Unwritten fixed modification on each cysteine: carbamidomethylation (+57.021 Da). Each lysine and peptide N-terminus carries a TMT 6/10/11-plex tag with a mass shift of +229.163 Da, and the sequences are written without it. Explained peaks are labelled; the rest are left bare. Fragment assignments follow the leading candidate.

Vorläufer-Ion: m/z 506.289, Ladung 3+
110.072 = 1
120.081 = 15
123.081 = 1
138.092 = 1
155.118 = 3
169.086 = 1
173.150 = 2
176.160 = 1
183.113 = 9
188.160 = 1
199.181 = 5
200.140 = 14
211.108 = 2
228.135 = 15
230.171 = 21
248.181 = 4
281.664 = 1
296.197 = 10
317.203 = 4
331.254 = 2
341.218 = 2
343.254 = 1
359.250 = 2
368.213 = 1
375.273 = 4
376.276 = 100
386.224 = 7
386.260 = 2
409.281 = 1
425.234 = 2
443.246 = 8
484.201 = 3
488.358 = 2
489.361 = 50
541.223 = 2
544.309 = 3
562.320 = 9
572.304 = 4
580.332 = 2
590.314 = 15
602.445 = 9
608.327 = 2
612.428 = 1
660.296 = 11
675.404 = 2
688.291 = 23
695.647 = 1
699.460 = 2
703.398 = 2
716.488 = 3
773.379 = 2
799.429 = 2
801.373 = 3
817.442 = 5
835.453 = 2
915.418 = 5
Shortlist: none found

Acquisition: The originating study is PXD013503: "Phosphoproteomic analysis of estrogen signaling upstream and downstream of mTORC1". Organism(s): Homo sapiens. Recorded for this sample: strain: MCF-7; material: cells; mixed conditions: estrogen; estrogen plus rapamycin. Which instrument? Q Exactive.